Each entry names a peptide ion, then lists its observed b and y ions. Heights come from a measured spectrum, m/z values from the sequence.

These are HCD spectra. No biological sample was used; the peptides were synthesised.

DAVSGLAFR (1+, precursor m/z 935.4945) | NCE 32
175.119 30 y1
187.071 5 b2
286.140 9 b3
322.187 6 y2
373.172 5 b4
393.224 4 y3
430.193 10 b5
506.309 2 y4
543.277 13 b6
563.330 7 y5
614.314 8 b7
650.362 5 y6
749.430 3 y7
761.383 2 b8
820.468 100 y8

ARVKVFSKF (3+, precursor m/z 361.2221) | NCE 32
166.086 45 y1
228.146 71 b2
264.644 5 y4(2+)
277.692 52 b5(2+)
294.181 49 y2
327.214 26 b3
351.227 5 b6(2+)
381.213 40 y3
394.742 3 b7(2+)
427.760 1 y7(2+)
455.309 100 b4
458.790 9 b8(2+)
528.282 25 y4
554.377 10 b5
627.350 4 y5
701.446 7 b6
788.478 4 b7

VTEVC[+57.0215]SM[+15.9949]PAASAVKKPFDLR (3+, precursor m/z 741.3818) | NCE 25
201.123 24 b2
288.203 45 y2
330.166 34 b3
429.234 21 b4
589.265 7 b5
616.362 3 y11(2+)
647.351 10 y5
700.406 45 y13(2+)
773.924 14 y14(2+)
775.446 7 y6
817.440 55 y15(2+)
897.456 100 y16(2+)
946.990 52 y17(2+)
967.971 17 b18(2+)
1011.511 34 y18(2+)
1062.035 7 y19(2+)